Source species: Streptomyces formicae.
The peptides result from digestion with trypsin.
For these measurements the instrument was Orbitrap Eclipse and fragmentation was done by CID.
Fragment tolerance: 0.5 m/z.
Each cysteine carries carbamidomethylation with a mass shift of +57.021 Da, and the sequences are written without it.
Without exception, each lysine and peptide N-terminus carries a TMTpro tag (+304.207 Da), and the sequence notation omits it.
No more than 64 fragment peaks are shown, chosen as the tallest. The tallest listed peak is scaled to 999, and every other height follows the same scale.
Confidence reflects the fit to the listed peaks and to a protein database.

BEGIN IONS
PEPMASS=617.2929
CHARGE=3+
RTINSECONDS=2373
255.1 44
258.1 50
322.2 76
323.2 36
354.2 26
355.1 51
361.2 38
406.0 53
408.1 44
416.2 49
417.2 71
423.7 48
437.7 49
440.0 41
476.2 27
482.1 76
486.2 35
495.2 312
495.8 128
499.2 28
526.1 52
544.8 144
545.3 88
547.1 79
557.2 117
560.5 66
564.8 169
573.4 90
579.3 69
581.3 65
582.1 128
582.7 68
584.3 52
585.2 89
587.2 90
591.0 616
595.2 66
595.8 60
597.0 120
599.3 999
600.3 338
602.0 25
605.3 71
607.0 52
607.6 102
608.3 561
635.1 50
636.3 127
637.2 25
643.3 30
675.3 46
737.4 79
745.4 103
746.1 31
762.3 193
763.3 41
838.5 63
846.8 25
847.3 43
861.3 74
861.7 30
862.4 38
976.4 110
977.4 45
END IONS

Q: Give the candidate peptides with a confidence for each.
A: MAETHDVSQADADR [very high]

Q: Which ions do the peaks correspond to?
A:
ion	m/z
y3	361.2
y4	476.2
y6	675.3
y7	762.3
y8	861.3
y9	976.4
y10++	557.2
y11++	607.6
b3	636.3
b4	737.4
b6++	495.2
b7++	544.8
b11++	745.4
b13++	838.5
a3	608.3
b3 M+1	637.2
y7 M+1	763.3
y9 M+1	977.4

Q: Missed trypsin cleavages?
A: No, none.

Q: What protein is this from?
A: Multimodular transpeptidase-transglycosylase (KY5_4330c, A0A291QCP3), residues 261 to 274.

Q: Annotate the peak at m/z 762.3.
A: The signal at m/z 762.3 is annotated y7: the last 7 residues (SQADADR), charge 1+.

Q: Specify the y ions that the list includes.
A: y3, y4, y6, y7, y8, y9, y10 and y11.